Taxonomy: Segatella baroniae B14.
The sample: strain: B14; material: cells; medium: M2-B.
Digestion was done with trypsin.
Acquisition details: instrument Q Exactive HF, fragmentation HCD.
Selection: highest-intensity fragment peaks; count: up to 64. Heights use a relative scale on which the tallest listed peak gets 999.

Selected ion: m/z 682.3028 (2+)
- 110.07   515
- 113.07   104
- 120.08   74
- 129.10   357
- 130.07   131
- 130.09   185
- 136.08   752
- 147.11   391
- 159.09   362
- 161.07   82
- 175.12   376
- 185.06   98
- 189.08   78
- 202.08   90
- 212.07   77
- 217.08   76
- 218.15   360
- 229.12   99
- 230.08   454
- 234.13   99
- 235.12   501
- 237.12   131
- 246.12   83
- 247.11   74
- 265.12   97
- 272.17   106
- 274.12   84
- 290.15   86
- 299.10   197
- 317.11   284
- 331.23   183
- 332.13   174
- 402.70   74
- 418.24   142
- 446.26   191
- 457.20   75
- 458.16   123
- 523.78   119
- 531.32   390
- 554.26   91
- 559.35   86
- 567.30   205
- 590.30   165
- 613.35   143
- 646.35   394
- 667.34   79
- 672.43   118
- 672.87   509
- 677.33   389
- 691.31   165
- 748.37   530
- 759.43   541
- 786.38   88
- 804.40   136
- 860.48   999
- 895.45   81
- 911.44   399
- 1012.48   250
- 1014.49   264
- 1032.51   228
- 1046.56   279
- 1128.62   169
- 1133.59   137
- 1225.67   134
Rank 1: GMYTYASGFNPR [very likely, 90%]
Formula: C61H86N16O18S | Calculated mass: 1362.6027 Da | Mass error: -8.5 ppm | Intensity explained: 22% | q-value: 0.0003 | Protein match: Uncharacterized protein (PBR_1849, D8DUU6) | Protein positions: 169-180 | Protein's organism: Segatella baroniae | Stretches of unproven order: G1-Y3, G8-N10
Annotation: [(120.08, "imm. F"), (136.08, "imm. Y"), (161.07, "a2+"), (175.12, "y1+"), (272.17, "y2+"), (590.30, "y5+"), (677.33, "y6+"), (748.37, "y7+"), (911.44, "y8+"), (1012.48, "y9+")]